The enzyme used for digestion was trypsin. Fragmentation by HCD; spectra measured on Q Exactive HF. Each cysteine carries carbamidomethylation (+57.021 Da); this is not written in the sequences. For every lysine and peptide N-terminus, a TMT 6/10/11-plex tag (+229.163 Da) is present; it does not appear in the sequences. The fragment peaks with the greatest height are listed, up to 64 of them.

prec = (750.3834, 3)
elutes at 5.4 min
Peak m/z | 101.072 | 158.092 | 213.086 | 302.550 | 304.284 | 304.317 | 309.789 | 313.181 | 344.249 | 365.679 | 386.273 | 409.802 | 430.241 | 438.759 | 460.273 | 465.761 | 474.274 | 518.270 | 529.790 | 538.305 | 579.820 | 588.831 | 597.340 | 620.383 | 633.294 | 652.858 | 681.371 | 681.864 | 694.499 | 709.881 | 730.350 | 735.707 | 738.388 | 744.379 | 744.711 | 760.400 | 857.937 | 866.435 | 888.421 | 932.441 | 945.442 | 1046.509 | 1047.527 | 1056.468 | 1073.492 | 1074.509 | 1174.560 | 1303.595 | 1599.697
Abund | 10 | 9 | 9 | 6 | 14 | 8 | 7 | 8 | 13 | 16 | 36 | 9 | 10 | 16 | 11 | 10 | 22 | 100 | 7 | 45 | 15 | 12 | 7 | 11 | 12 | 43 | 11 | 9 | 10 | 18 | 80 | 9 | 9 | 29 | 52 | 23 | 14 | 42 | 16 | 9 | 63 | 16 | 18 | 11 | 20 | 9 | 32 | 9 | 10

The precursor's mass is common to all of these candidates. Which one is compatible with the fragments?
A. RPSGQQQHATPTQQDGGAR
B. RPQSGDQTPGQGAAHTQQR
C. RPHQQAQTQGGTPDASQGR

RPHQQAQTQGGTPDASQGR, candidate C. b and y ions matched in the spectrum: 2 for A, 2 for B and 20 for C.

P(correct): 99%
Assignments:
y5	518.270
y7	730.350
y10	945.442
precursor-NH3^3+	744.711
b7^2+	538.305
b9^2+	652.858
b14^2+	866.435
b1	386.273
y12	1174.560
precursor-H2O^3+	744.379
b12^2+	760.400
b6^2+	474.274
y11	1073.492
b11^2+	709.881
y9	888.421
b5^2+	438.759
y7^2+	365.679
b8-H2O^2+	579.820
b14-NH3^2+	857.937
b8^2+	588.831
y6	633.294
b3	620.383
b10^2+	681.371
y11-NH3	1056.468
b6-NH3^2+	465.761
b5-NH3^2+	430.241
immonium Q	101.072
y18^2+	932.441
y1-NH3	158.092
int(PD)	213.086
b7-NH3^2+	529.790